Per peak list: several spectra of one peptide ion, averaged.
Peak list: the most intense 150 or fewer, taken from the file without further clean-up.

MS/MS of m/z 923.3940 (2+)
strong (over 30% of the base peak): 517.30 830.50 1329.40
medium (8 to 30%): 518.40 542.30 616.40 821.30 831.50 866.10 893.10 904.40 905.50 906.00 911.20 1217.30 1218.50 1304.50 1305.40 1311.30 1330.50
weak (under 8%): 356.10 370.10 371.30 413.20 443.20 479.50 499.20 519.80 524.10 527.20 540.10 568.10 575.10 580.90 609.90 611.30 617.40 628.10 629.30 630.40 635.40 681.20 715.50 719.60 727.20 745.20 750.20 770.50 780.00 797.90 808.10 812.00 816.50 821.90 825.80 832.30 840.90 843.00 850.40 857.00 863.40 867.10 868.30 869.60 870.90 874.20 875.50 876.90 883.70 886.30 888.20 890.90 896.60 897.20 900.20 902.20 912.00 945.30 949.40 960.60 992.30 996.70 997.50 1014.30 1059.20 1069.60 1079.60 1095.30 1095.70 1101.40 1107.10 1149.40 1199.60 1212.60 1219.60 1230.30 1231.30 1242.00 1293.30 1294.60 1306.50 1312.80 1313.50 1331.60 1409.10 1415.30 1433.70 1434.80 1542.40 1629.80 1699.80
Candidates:
1. DAPEESPC[Carbamidomethyl]QSEVPDSAK [confident]
Modified residues: carbamidomethylation on C8 | Elemental formula: C74H116N20O33S | Calculated mass: 1844.7734 Da | Intensity explained: 56% | Protein match: Zinc finger FYVE domain-containing protein 26 (Zfyve26, D4A8G9) | Protein positions: 1877-1893 | Organism: Rattus norvegicus | Residues the ladder does not order: P3-E4, P7-Q9, P13-A16
Matched peaks: y5 at 517.30 | y6 at 616.40 | y7 at 745.20 | y11 at 1217.30 | y12 at 1304.50 | y13 at 1433.70 | y15^2 at 830.50 | y16^2 at 866.10 | b5 at 542.30 | b6 at 629.30 | b9 at 1014.30 | b10 at 1101.40 | b11 at 1230.30 | b12 at 1329.40 | b16 at 1699.80 | y5-H2O at 499.20 | y11-H2O at 1199.60 | y15-H2O^2 at 821.30 | b6-H2O at 611.30 | b8-H2O at 868.30 | b12-H2O at 1311.30 | y5 iso1 at 518.40 | y6 iso1 at 617.40 | b6 iso1 at 630.40 | y11 iso1 at 1218.50 | b11 iso1 at 1231.30 | y12 iso1 at 1305.40 | b12 iso1 at 1330.50 | y13 iso1 at 1434.80

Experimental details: Sample: Rattus norvegicus. Fragmentation = CID. MS2 resolution: low (0.5 m/z tolerance).